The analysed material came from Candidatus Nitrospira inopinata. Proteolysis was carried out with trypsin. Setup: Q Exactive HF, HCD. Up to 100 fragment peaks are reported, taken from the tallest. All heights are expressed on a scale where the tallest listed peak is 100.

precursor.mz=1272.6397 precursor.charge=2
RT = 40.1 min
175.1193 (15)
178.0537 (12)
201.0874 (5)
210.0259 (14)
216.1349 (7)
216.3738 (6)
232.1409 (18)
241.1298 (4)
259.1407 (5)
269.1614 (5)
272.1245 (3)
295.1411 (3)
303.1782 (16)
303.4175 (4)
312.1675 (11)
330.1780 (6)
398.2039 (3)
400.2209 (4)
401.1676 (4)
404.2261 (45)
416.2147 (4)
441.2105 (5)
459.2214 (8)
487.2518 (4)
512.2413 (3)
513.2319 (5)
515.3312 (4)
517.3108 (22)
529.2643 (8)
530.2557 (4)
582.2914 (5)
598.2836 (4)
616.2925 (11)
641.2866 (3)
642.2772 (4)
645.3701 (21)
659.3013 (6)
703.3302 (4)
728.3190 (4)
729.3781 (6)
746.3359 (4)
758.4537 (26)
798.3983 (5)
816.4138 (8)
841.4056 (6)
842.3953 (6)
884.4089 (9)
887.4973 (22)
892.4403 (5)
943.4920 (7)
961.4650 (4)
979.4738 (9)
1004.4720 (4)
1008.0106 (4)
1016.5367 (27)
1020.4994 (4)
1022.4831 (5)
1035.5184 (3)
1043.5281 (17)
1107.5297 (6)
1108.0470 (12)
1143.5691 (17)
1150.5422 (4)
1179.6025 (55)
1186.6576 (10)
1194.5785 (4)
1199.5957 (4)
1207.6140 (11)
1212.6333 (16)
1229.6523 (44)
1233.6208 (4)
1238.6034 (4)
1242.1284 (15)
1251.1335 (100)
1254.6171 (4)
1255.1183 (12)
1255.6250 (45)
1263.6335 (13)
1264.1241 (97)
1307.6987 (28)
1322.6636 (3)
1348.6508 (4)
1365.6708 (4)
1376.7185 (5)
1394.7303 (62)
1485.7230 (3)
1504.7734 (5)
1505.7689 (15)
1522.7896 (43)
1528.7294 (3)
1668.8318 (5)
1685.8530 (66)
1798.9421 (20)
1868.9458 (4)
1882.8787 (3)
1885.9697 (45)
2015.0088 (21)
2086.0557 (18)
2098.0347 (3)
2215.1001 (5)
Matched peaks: 175.12 y1+; 201.09 int AE; 216.13 int SK; 232.14 y2+; 241.13 b2-H2O+; 259.14 b2+; 272.12 int AEA; 303.18 y3+; 312.17 b3-H2O+; 330.18 b3+; 401.17 int AEAE; 404.23 y4+; 441.21 b4-H2O+; 459.22 b4+; 513.23 b5-NH3+; 517.31 y5+; 530.26 b5+; 641.29 b6-H2O+; 642.28 b6-NH3+; 645.37 y6+; 659.30 b6+; 728.32 b7-H2O+; 746.34 b7+; 758.45 y7+; 841.41 b8-H2O+; 842.40 b8-NH3+; 887.50 y8+; 943.49 y16++; 1004.47 b9-H2O+; 1008.01 y17++; 1016.54 y9+; 1022.48 b9+; 1043.53 y18++; 1108.05 y19++; 1143.57 y20++; 1150.54 b10+; 1179.60 y10+; 1263.63 prec-H2O++; 1264.12 prec-NH3++; 1307.70 y11+; 1348.65 b12-NH3+; 1365.67 b12+; 1376.72 y12-H2O+; 1394.73 y12+; 1504.77 y13-H2O+; 1505.77 y13-NH3+; 1522.79 y13+; 1528.73 b13+; 1668.83 y14-NH3+; 1685.85 y14+; 1798.94 y15+; 1868.95 y16-NH3+; 1882.88 b16-NH3+; 1885.97 y16+; 2015.01 y17+; 2086.06 y18+; 2215.10 y19+
Proposed peptides:
1. SK(carb)AEAESLYQSKYEELQITAGR	probable, 85%
Mods: carbamylation on K2; Intensity explained: 67%; Bonds covered: 20 of 21; Organism: Homo sapiens; Neutral mass: 2543.265 Da